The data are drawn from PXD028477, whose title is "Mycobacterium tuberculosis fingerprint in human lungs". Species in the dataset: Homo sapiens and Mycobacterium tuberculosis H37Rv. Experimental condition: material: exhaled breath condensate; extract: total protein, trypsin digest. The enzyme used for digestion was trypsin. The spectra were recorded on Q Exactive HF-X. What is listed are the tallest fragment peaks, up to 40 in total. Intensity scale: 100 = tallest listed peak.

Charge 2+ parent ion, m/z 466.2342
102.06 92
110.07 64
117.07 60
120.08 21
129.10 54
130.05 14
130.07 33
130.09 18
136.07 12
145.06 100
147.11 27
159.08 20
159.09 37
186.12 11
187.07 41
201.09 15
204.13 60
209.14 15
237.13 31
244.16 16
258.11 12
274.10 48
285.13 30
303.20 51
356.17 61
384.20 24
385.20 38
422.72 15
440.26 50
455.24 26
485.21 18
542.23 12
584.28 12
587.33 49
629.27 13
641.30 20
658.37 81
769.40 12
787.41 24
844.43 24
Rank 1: SGEAFHVGK [99%]
Mods: none; Elemental formula: C41H62N12O13; Calculated mass: 930.4559 Da; Matched intensity: 89%; Cleavages seen: 8 of 8; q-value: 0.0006; Protein: Alpha-2-HS-glycoprotein (AHSG, P12763); Peptide ends: one end was not made by the enzyme; Residues whose order the peaks leave open: none
Fragment matches: 145.06 b2; 102.06 Imm-E; 658.37 y6; 110.07 Imm-H; 356.17 int(AFH); 117.07 a2; 204.13 y2; 129.10 y1-H2O; 303.20 y3; 440.26 y4; 587.33 y5; 274.10 b3; 187.07 int(GE); 385.20 y7-H2O++; 237.13 int(HV); 285.13 int(FH); 147.11 y1; 455.24 int(AFHV); 384.20 int(FHV); 844.43 y8; 787.41 y7; 120.08 Imm-F; 159.08 int(GE-CO); 130.09 y1-NH3; 485.21 int(EAFH); 201.09 int(EA); 209.14 int(HV-CO); 422.72 y8++; 629.27 b6; 258.11 int(GEA); 769.40 y7-H2O; 186.12 y2-H2O